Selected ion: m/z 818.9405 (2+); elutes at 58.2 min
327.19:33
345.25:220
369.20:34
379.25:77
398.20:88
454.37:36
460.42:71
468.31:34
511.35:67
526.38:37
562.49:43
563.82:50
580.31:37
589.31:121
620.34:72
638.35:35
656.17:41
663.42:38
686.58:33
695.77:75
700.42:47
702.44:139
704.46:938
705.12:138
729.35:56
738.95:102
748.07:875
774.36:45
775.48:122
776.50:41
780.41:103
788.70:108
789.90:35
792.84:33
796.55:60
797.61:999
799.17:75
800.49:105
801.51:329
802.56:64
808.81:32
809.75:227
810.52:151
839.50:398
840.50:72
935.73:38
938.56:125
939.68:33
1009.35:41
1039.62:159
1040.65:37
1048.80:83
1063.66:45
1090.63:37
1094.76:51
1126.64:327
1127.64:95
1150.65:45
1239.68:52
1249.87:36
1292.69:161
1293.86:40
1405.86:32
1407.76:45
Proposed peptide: [+43.0058]-VSPALSTVHIEDIGR
Chance of being right: 0.85
Other contenders: none close
Molecular formula: C70H117N21O24; Calculated monoisotopic mass: 1635.8580 Da; Precursor error: +5.1 ppm; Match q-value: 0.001; Source protein: Dihydroxy-acid dehydratase (ilvD, A0A1E7YJZ1); Taxon: Acidithiobacillus caldus; Neutral mass: 1635.866 Da; Stretches of unproven order: G14-R15
Peak labels: 327.19 b3; 345.25 y3; 398.20 b4; 460.42 y4; 511.35 b5; 563.82 y10²⁺; 580.31 b6-H2O; 589.31 y5; 702.44 y6; 704.46 y13²⁺; 738.95 y14-H2O²⁺; 748.07 y14²⁺; 780.41 b8-H2O; 809.75 prec-H2O²⁺; 839.50 y7; 840.50 y7+i; 938.56 y8; 939.68 y8+i; 1039.62 y9; 1040.65 y9+i; 1048.80 b10; 1126.64 y10; 1127.64 y10+i; 1239.68 y11; 1292.69 b12; 1293.86 b12+i; 1405.86 b13; 1407.76 y13

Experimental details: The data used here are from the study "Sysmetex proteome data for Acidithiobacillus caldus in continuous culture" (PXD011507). In terms of species, the sample is from Acidithiobacillus caldus. The sample: strain: DSM 8584; genome: GCF_000175575.2; setting: axenic continuous culture, 38 °C; medium: Mackintosh basal salt medium with 5 mM potassium tetrathionate, pH 2.0. The digesting enzyme was trypsin. The fragmentation method was CID, and the measurements were made on LTQ Orbitrap Elite. The fragment scans are low resolution (about ±0.5 m/z).